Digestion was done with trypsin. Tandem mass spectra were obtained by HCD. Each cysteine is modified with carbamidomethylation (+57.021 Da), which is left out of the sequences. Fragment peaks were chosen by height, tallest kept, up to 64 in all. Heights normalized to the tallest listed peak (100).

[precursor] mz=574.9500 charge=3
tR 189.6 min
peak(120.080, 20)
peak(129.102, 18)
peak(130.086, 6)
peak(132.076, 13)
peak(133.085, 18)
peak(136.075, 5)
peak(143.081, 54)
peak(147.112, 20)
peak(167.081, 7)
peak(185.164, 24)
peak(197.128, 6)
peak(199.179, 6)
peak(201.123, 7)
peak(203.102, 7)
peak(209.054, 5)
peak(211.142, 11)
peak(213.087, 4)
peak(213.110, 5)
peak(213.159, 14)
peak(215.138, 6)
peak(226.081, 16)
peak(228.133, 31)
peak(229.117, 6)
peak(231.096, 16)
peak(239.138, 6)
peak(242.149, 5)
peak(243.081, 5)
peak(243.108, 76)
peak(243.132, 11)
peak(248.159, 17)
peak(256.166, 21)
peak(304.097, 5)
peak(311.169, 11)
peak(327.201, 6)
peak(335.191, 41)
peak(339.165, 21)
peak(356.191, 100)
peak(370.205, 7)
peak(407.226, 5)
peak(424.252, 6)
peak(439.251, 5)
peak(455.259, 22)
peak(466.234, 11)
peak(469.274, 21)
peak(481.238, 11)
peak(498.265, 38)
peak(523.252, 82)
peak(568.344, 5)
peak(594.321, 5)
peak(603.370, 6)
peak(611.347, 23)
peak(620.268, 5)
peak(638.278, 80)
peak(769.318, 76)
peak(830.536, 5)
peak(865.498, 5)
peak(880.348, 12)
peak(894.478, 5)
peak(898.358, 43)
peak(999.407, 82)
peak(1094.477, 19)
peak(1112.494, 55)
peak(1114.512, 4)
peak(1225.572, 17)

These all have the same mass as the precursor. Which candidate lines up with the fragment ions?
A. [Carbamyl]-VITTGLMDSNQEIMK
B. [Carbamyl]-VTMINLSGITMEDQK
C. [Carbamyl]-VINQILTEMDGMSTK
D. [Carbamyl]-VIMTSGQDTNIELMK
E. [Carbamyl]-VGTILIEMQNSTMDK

Candidate C, [Carbamyl]-VINQILTEMDGMSTK. Count of matched b and y ions: 3 for A, 2 for B, 16 for C, 3 for D and 2 for E.

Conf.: 0.99
Peak identities: 147.112 (y(1)+), 248.159 (y(2)+), 335.191 (y(3)+), 466.234 (y(4)+), 523.252 (y(5)+), 638.278 (y(6)+), 769.318 (y(7)+), 898.358 (y(8)+), 999.407 (y(9)+), 1112.494 (y(10)+), 1225.572 (y(11)+), 143.081 (b(1)+), 256.166 (b(2)+), 370.205 (b(3)+), 498.265 (b(4)+), 611.347 (b(5)+), 129.102 (y(1)-H2O+), 130.086 (y(1)-NH3+), 620.268 (y(6)-H2O+), 880.348 (y(8)-H2O+), 1094.477 (y(10)-H2O+), 481.238 (b(4)-NH3+), 594.321 (b(5)-NH3+), 197.128 (internal LT-H2O), 203.102 (internal TE-CO), 213.087 (internal TE-H2O), 215.138 (internal LT), 228.133 (internal IN), 231.096 (internal TE), 242.149 (internal QI), 243.108 (internal NQ), 304.097 (internal MDG), 356.191 (internal INQ), 469.274 (internal INQI)